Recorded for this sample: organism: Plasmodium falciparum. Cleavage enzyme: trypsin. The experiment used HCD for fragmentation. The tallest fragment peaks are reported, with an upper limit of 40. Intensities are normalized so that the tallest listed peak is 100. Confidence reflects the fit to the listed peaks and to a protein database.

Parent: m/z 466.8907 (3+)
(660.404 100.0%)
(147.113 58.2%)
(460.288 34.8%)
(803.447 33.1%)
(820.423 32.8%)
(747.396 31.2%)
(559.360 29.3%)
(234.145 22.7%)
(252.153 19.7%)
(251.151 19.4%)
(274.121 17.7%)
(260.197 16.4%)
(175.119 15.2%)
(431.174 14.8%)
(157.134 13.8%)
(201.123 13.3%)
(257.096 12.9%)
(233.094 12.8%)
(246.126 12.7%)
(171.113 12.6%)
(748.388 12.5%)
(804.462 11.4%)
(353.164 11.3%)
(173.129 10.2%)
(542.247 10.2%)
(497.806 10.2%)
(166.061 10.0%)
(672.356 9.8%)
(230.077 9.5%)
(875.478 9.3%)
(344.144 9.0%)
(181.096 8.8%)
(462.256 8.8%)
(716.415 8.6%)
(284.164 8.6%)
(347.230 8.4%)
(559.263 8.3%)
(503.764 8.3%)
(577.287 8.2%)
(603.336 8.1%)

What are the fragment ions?
147.113 [y1 +K] | 234.145 [y2 +S] | 347.230 [y3 +L] | 462.256 [y4 +D] | 577.287 [y5 +D] | 747.396 [y7 +GL] | 875.478 [y8 +K] | 503.764 [y9++ +M] | 559.263 [y5-H2O] | 672.356 [y6-H2O] | 344.144 [int LDD]

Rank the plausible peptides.
YNDMKGLDDLSK [0.99]

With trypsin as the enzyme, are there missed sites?
The chain stayed uncut after K5, which makes 1.